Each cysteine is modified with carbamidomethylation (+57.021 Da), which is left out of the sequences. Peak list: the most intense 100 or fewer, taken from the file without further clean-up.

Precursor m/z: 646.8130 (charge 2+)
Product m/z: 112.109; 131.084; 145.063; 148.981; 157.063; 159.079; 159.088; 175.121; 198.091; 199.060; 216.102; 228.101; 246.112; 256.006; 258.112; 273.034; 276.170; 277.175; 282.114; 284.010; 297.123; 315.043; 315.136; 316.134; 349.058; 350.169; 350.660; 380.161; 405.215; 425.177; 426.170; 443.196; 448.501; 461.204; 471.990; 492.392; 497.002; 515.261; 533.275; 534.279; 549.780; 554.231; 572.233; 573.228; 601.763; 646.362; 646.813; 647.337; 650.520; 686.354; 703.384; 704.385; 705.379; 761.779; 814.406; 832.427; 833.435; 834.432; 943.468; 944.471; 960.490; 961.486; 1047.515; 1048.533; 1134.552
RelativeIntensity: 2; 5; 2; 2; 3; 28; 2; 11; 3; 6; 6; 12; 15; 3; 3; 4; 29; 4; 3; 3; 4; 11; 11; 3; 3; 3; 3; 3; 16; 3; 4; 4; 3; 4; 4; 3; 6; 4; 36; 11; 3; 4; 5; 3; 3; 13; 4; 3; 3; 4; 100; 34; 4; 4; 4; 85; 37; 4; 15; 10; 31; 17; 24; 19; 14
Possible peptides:
#1 TGSSQEGLQETR | 0.99
Monoisotopic mass: 1291.6004 Da
Precursor error: +8.5 ppm
Protein: Ubiquitin carboxyl-terminal hydrolase MINDY-2 (MINDY2, Q8NBR6)
Protein positions: 23-34
Protein's organism: Homo sapiens
Measured neutral mass: 1291.611 Da
Fragment matches: y(1) (175.121), y(2) (276.170), y(3) (405.215), y(4) (533.275), y(6) (703.384), y(7) (832.427), y(8) (960.490), y(9) (1047.515), y(10) (1134.552), b(2) (159.079), b(3) (246.112), b(5) (461.204), y(4)-18 (515.261), y(6)-17 (686.354), y(8)-17 (943.468), b(3)-18 (228.101), b(4)-18 (315.136), b(5)-18 (443.196), b(6)-18 (572.233), b(6)-17 (573.228), a(2) (131.084), precursor^2 (646.813), internal GS (145.063), internal SQ-18 (198.091), internal SQ (216.102), internal QE (258.112), y(2)+i (277.175), y(4)+i (534.279), y(6)+i (704.385), y(7)+i (833.435), y(7)+2i (834.432), y(8)-17+i (944.471), y(8)+i (961.486)

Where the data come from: Sample from Homo sapiens. Peptide fragmentation: HCD.